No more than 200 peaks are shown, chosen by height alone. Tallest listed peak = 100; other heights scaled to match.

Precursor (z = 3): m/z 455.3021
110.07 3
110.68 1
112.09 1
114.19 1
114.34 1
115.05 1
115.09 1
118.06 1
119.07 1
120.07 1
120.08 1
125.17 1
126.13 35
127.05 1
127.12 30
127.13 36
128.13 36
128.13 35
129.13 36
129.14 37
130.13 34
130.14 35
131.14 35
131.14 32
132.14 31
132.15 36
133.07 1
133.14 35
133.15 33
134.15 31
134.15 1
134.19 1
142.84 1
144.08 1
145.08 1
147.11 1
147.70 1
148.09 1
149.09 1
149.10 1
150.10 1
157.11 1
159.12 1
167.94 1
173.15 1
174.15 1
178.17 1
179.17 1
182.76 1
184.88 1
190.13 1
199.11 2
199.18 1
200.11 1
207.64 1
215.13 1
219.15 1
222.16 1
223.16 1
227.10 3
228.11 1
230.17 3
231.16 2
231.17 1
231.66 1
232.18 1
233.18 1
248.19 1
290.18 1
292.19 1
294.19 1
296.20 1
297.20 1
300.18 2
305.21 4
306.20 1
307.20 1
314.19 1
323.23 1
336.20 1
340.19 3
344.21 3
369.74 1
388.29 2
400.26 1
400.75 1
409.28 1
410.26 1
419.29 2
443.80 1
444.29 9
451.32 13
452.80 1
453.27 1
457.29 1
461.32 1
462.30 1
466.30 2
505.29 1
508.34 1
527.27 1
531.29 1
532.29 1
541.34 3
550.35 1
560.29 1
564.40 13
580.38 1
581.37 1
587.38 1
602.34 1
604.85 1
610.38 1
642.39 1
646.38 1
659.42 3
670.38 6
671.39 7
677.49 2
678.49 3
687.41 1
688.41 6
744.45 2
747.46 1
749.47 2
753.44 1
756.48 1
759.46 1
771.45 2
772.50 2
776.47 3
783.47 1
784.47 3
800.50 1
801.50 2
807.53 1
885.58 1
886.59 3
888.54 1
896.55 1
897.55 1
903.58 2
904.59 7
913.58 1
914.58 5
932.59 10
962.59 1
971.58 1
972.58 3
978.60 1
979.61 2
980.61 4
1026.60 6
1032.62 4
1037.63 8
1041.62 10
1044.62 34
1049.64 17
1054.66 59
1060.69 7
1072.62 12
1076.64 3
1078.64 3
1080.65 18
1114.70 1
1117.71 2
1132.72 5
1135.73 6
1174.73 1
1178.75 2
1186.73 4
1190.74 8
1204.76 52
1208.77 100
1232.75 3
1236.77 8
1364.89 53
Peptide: K[TMTpro]PGNVLK[TMTpro] - tentative / [TMTpro]-KPGNVLK[TMTpro] - speculative
The peaks do not settle the modification site.
Measured neutral mass: 1362.884 Da
Marked peaks (best match): [(451.32, "y1"), (564.40, "y2"), (466.30, "y6++"), (587.38, "b3"), (294.19, "b3++"), (800.50, "b5"), (400.75, "b5++"), (913.58, "b6"), (457.29, "b6++"), (914.58, "y6-NH3"), (783.47, "b5-NH3"), (896.55, "b6-NH3"), (772.50, "a5"), (885.58, "a6"), (305.21, "tag ion"), (126.13, "tag reporter"), (127.12, "tag reporter"), (127.13, "tag reporter"), (128.13, "tag reporter"), (128.13, "tag reporter"), (129.13, "tag reporter"), (129.14, "tag reporter"), (130.13, "tag reporter"), (130.14, "tag reporter"), (131.14, "tag reporter"), (131.14, "tag reporter"), (132.14, "tag reporter"), (132.15, "tag reporter"), (133.14, "tag reporter"), (133.15, "tag reporter"), (134.15, "tag reporter"), (134.15, "tag reporter")]

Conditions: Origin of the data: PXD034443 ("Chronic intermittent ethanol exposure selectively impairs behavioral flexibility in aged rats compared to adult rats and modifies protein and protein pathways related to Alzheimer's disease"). Sample source (organism): Rattus norvegicus. The sample: material: hippocampus; time: young adult (8 weeks old at start); tmt mix: ethanol gavage and water gavage rats; fraction: 9. Enzyme: trypsin. The measurements were made on Q Exactive HF.